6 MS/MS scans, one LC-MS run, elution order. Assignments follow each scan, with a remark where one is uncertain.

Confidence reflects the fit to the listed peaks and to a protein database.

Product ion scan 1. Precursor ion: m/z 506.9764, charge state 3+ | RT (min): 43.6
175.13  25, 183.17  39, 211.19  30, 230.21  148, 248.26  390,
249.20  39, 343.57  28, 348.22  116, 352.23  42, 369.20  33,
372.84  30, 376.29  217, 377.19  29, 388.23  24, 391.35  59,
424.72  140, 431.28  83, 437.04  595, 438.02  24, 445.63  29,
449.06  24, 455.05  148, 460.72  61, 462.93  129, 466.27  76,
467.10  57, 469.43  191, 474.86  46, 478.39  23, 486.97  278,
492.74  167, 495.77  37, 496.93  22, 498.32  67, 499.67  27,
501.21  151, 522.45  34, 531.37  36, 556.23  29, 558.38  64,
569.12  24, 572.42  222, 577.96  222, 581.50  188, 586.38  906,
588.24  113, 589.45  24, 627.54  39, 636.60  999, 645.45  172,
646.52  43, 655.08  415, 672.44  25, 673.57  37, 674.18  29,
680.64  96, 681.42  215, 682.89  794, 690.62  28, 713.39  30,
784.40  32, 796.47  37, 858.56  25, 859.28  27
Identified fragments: no ion series assigned
ID: no confident match

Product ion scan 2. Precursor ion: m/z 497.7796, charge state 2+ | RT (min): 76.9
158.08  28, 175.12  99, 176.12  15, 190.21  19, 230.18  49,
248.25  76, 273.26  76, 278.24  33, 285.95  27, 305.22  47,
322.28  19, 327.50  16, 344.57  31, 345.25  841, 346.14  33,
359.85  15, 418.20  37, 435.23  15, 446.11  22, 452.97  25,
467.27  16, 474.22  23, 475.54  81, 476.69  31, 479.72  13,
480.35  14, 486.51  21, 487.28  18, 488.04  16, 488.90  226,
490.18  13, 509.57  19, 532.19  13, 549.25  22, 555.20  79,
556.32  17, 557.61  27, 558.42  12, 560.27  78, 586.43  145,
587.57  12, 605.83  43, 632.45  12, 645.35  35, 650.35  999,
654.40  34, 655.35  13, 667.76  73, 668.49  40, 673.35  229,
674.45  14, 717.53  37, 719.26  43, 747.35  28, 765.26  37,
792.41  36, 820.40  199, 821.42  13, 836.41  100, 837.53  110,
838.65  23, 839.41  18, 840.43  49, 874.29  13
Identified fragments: no ion series assigned
ID: unassigned

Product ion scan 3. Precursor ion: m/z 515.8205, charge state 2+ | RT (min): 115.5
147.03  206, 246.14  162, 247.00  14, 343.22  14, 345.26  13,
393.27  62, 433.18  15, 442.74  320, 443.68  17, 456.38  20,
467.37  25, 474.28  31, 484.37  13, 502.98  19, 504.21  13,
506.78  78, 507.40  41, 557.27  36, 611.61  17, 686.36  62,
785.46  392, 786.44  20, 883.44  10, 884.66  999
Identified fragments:
| m/z | ion |
|---|---|
| 246.14 | y2 |
| 343.22 | y3 |
| 474.28 | b2 |
| 506.78 | prec-H2O^2 |
| 785.46 | b5 |
| 786.44 | b5+i |
ID: [TMT6plex]-MLTLPAR, very low, 35%; else anything else, medium, 65%

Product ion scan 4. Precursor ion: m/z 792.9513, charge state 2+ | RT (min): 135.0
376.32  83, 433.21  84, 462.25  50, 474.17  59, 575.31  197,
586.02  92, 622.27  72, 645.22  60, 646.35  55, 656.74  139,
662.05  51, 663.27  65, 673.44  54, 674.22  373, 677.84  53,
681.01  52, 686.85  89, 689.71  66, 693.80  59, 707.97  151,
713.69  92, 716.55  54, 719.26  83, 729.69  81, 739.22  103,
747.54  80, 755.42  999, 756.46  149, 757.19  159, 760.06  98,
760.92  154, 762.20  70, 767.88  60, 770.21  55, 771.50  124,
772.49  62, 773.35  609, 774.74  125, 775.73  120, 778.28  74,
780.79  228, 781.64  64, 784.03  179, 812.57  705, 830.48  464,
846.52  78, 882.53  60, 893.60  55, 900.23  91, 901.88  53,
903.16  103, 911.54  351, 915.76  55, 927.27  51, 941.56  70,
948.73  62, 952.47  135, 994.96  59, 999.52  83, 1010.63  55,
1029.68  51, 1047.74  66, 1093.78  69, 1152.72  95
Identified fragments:
| m/z | ion |
|---|---|
| 376.32 | y1 |
| 433.21 | y2 |
| 462.25 | b4 |
| 575.31 | b5 |
| 674.22 | b6 |
| 755.42 | y6 |
| 756.46 | y6+i |
| 773.35 | b7 |
| 784.03 | prec-H2O^2 |
| 812.57 | y7 |
| 830.48 | b8 |
| 911.54 | y8 |
| 1010.63 | y9 |
| 1152.72 | b12 |
ID: [Acetyl]-SFGQLVVGPPGAGK[TMT6plex], high, 98%
Cleavages seen: 7 of 13

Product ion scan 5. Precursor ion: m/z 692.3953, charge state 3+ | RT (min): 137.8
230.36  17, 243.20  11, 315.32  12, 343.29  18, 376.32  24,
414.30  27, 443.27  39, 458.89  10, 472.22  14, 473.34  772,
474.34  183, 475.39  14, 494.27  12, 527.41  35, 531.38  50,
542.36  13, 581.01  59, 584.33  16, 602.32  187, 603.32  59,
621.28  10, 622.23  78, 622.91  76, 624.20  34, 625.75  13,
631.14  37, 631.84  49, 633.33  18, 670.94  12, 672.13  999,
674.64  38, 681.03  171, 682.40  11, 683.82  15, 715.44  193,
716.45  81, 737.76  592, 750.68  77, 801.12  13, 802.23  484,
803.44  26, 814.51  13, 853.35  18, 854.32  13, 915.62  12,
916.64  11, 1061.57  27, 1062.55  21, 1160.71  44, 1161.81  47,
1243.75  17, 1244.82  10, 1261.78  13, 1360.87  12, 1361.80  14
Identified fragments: no ion series assigned
ID: unassigned

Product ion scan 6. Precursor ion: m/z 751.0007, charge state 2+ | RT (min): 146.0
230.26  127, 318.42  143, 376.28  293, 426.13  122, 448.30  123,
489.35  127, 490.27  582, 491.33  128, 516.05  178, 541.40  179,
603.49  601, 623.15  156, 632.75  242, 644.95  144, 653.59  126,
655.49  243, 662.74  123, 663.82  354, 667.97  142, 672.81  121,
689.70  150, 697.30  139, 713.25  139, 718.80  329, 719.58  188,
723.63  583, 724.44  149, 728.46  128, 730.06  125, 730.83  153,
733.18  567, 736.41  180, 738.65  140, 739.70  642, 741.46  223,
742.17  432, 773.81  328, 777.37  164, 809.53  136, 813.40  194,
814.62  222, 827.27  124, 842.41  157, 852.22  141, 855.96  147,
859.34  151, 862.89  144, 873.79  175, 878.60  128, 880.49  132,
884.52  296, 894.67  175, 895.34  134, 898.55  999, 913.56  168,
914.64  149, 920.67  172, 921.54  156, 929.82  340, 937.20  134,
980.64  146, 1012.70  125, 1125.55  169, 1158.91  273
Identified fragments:
| m/z | ion |
|---|---|
| 376.28 | y1 |
| 489.35 | y2 |
| 490.27 | b2 |
| 491.33 | b2+i |
| 603.49 | b3 |
| 742.17 | prec-H2O^2 |
| 884.52 | b6 |
| 898.55 | y6 |
| 1012.70 | b7 |
ID: [TMT6plex]-IFLPLAQLK[TMT6plex], fairly high, 90%
Cleavages seen: 5 of 8

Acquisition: The analysed material came from Paratrimastix pyriformis. Experimental condition: material: cells; tmt channels: differential centrifugation subcellular fractions (LOPIT). Cleaved with trypsin. Instrument: Orbitrap Fusion; fragmentation: CID. Fragment m/z values are accurate only to about 0.5.